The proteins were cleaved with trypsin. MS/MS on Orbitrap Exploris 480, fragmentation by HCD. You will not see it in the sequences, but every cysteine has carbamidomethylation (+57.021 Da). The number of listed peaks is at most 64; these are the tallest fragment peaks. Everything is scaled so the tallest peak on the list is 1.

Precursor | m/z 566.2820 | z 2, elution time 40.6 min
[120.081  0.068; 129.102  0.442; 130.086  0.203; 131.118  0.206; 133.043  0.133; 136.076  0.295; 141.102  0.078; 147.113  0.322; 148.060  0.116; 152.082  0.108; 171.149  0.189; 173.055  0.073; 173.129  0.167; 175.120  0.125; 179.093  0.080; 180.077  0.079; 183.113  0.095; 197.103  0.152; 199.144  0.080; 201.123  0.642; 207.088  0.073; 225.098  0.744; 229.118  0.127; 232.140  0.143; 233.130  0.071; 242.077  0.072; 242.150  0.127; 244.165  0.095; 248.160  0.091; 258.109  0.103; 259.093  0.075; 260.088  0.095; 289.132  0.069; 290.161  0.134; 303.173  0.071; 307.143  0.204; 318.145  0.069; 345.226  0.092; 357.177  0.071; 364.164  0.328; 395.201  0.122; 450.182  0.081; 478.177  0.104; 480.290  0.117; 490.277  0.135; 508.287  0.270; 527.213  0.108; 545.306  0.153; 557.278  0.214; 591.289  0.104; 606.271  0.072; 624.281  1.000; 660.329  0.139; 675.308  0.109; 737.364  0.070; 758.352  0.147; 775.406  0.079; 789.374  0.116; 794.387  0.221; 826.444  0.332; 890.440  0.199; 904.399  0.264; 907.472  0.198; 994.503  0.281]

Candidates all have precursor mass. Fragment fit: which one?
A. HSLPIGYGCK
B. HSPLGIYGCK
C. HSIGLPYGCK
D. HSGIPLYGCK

C = HSIGLPYGCK.

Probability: 0.99
Peak identities:
624.281 → y(5)+
225.098 → b(2)+
201.123 → int SI
129.102 → y(1)-H2O+
364.164 → y(3)+
147.113 → y(1)+
136.076 → immonium Y
994.503 → y(9)+
508.287 → b(5)+
794.387 → y(7)+
557.278 → parent-H2O++
307.143 → y(2)+
130.086 → y(1)-NH3+
890.440 → y(8)-NH3+
907.472 → y(8)+
173.129 → int SI-CO
197.103 → a(2)+
490.277 → b(5)-H2O+
133.043 → immonium C(cam)
395.201 → b(4)+
480.290 → a(5)+
478.177 → int PYGC
183.113 → int SI-H2O
207.088 → b(2)-H2O+
303.173 → b(6)++
737.364 → y(6)+
289.132 → y(2)-H2O+
318.145 → int PYG
Another precursor seems to contribute: DLDEDAEIGR, charge 2, m/z 566.76; its peaks: y(1)+ 175.120, b(2)+ 229.118, y(2)+ 232.140, y(3)+ 345.226, y(5)+ 545.306, y(6)+ 660.329, y(7)+ 789.374, y(8)+ 904.399